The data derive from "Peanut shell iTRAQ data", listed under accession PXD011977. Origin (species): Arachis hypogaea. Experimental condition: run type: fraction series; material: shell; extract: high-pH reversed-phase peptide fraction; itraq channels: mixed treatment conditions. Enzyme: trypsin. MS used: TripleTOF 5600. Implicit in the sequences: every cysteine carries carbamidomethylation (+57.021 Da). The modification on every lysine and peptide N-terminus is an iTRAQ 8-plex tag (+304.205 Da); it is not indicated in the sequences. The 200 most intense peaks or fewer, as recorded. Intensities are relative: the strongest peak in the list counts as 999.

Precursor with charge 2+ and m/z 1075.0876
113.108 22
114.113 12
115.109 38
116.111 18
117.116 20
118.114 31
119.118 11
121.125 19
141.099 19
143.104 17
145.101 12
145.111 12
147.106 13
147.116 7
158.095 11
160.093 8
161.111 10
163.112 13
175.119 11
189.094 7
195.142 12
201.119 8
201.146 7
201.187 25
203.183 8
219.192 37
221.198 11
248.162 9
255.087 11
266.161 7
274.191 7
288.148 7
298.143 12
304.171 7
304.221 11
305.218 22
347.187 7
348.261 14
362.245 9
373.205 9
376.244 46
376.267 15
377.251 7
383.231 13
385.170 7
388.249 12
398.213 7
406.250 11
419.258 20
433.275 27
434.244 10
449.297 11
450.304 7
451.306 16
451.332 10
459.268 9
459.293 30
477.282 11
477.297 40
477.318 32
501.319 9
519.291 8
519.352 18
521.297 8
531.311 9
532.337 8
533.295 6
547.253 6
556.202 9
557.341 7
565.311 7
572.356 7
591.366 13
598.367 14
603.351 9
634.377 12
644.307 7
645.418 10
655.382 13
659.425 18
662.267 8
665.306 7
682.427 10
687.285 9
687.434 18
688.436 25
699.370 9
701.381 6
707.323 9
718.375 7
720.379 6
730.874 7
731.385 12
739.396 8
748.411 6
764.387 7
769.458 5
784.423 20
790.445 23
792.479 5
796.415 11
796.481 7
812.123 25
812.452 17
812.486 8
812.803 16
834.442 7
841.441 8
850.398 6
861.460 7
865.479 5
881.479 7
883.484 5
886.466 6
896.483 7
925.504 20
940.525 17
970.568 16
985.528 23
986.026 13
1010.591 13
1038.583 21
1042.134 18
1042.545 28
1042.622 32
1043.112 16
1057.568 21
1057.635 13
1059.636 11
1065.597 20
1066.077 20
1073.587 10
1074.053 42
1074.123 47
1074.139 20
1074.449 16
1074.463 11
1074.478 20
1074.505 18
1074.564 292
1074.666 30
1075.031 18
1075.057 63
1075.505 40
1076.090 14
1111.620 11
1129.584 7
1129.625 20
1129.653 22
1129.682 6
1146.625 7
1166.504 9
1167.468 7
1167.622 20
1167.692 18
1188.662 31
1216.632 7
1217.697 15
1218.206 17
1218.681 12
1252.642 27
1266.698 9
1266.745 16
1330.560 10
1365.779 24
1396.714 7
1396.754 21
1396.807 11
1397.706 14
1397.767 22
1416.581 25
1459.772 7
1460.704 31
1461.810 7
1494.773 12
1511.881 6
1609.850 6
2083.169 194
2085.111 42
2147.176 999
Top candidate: TLYNELEVVEGM(ox)K
How sure: fairly confident, 90%
Not ruled out: nothing close
Precursor error: +0.4 ppm
Intensity explained: 10%
Bond coverage: 9 of 12
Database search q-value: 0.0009
Order not shown by the fragments: T1-L2, N4-E5, M12-K13
Peak assignments:
| m/z | ion |
|---|---|
| 113.108 | reporter ion |
| 114.113 | reporter ion |
| 115.109 | reporter ion |
| 116.111 | reporter ion |
| 117.116 | reporter ion |
| 118.114 | reporter ion |
| 119.118 | reporter ion |
| 305.218 | intact tag |
| 519.352 | b2 |
| 598.367 | y2 |
| 655.382 | y3 |
| 682.427 | b3 |
| 784.423 | y4 |
| 865.479 | y5-H2O |
| 883.484 | y5 |
| 925.504 | b5 |
| 1010.591 | a6 |
| 1038.583 | b6 |
| 1066.077 | prec-H2O++ |
| 1111.620 | y7 |
| 1167.622 | b7 |
| 1266.698 | b8 |
| 1365.779 | b9 |
| 1494.773 | b10 |